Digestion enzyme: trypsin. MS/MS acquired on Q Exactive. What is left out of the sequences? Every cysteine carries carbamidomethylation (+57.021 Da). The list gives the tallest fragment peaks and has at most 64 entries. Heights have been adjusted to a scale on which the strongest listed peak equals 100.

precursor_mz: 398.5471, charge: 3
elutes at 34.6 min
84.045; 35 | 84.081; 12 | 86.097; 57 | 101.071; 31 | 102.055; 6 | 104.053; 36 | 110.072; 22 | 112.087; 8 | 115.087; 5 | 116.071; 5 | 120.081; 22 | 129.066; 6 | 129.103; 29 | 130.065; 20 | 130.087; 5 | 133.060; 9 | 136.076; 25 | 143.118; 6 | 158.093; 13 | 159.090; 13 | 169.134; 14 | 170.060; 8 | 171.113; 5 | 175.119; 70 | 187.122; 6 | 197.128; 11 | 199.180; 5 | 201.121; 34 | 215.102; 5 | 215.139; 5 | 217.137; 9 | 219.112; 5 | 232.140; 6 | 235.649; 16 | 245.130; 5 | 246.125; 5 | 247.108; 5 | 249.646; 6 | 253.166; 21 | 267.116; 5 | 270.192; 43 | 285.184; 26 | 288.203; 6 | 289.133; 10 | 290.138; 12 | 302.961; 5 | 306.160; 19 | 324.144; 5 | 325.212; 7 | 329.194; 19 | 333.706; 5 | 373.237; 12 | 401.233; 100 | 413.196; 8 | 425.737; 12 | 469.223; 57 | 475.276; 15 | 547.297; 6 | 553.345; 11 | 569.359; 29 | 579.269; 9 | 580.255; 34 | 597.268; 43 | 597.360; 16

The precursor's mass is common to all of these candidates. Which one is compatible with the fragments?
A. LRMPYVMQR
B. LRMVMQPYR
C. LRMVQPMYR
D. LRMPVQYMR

Candidate D.

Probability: 99%
Peak annotations:
m/z 84.045: Imm-Q-NH3
m/z 86.097: Imm-L/I
m/z 101.071: Imm-Q
m/z 104.053: Imm-M
m/z 112.087: Imm-R-NH3
m/z 136.076: Imm-Y
m/z 158.093: y1-NH3
m/z 169.134: int PV-CO
m/z 175.119: y1
m/z 197.128: int PV
m/z 201.121: b3²⁺
m/z 249.646: b4²⁺
m/z 253.166: b2-NH3
m/z 270.192: b2
m/z 289.133: y2-NH3
m/z 306.160: y2
m/z 373.237: a3
m/z 401.233: b3
m/z 469.223: y3
m/z 569.359: a5
m/z 579.269: y4-H2O
m/z 580.255: y4-NH3
m/z 597.360: b5